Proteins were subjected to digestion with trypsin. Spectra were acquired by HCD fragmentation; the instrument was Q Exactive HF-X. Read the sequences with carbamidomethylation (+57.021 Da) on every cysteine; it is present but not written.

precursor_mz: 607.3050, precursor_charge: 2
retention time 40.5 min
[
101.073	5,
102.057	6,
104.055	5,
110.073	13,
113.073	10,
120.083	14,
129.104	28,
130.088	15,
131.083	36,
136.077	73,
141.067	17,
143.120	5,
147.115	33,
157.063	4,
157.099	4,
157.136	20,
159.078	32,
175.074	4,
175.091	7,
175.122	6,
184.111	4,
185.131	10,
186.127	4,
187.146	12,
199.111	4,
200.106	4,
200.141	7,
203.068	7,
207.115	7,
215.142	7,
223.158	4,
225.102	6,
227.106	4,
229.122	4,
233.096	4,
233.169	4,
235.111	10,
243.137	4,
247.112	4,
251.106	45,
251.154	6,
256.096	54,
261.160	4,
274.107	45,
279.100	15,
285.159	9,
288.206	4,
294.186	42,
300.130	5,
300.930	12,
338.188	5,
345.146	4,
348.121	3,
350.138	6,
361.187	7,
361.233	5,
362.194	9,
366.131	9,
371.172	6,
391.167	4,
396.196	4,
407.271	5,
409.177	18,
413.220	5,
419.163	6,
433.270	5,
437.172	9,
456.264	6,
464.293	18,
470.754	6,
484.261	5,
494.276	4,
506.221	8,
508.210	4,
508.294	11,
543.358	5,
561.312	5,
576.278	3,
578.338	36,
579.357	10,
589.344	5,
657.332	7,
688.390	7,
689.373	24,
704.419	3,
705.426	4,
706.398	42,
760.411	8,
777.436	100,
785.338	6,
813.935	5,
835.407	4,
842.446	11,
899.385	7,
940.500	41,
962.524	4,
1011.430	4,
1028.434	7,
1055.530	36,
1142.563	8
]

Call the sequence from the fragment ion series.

The neutral mass calculated from the precursor m/z 607.3050 and charge 2+ is 1212.595 Da.

Beginning at water plus a proton (19.018), read the y ions from the C-terminus:
y1 147.115: +128.097 = K
y2 294.186: +147.071 = F
y3 407.271: +113.085 = L/I
y4 464.293: +57.022 = G
y5 578.338: +114.045 = N
y6 706.398: +128.060 = Q
y7 777.436: +71.038 = A
y8 940.500: +163.064 = Y
y9 1055.530: +115.030 = D
y10 1142.563: +87.033 = S
Last y -> MH+ (whole peptide): 71.04 = A

b ladder from the N-terminus, baseline proton = 1.007:
b2 159.078: +158.071 = tentatively A + S, or G + T, order unknown
b3 274.107: +115.029 = D
b4 437.172: +163.065 = Y
b5 508.210: +71.038 = A

The matched peptide reads ASDYAQNGIFK and has a calculated mass of 1212.578 Da. Note that the steps do not separate L from I.

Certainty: high, 99%
What each peak is: [(101.073, "imm. Q"), (120.083, "imm. F"), (129.104, "y1-H2O"), (130.088, "y1-NH3"), (131.083, "a2"), (136.077, "imm. Y"), (141.067, "b2-H2O"), (147.115, "y1"), (159.078, "b2"), (175.074, "internal SD-CO"), (200.106, "internal AQ"), (203.068, "internal SD"), (207.115, "internal YA-CO"), (235.111, "internal YA"), (251.106, "internal DY-CO"), (256.096, "b3-H2O"), (274.107, "b3"), (279.100, "internal DY"), (285.159, "internal NGI"), (294.186, "y2"), (350.138, "internal DYA"), (371.172, "internal AQNG"), (407.271, "y3"), (409.177, "a4"), (413.220, "internal QNGI"), (419.163, "b4-H2O"), (437.172, "b4"), (464.293, "y4"), (470.754, "y8++"), (508.210, "b5"), (561.312, "y5-NH3"), (578.338, "y5"), (689.373, "y6-NH3"), (706.398, "y6"), (760.411, "y7-NH3"), (777.436, "y7"), (940.500, "y8"), (1055.530, "y9"), (1142.563, "y10")]